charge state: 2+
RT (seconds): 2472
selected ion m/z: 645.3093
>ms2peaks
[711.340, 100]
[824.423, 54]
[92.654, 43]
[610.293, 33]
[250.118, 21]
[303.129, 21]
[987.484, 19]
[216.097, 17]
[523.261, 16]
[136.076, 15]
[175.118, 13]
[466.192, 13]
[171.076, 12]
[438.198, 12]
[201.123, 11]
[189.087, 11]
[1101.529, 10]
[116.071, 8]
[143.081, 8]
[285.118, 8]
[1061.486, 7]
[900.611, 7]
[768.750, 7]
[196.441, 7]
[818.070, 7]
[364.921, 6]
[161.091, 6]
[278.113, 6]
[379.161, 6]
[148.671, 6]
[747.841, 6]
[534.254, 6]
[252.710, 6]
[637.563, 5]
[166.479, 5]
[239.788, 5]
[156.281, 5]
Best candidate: STNYLTSGYQR [near certain]
Modifications: none
Elemental formula: C55H84N16O20
Theoretical neutral mass: 1288.6048 Da
Mass error: -0.6 ppm
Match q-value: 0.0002
Order not fixed by the main ion series: S1-T2, G8-Q10
What each peak is:
- y6, 711.340
- y7, 824.423
- y5, 610.293
- int. NY-CO, 250.118
- b3, 303.129
- y8, 987.484
- int. TN, 216.097
- y4, 523.261
- Y immonium, 136.076
- y1, 175.118
- b4, 466.192
- b2-H2O, 171.076
- a4, 438.198
- b2, 189.087
- y9, 1101.529
- b3-H2O, 285.118
- a2, 161.091
- int. NY, 278.113
- int. TNY, 379.161

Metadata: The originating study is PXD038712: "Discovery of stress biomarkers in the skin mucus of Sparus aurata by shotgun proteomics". The sample was prepared from Sparus aurata. Sample conditions: material: skin mucus; treatment: hypoxia. The enzyme used for digestion was trypsin. Measured on Q Exactive.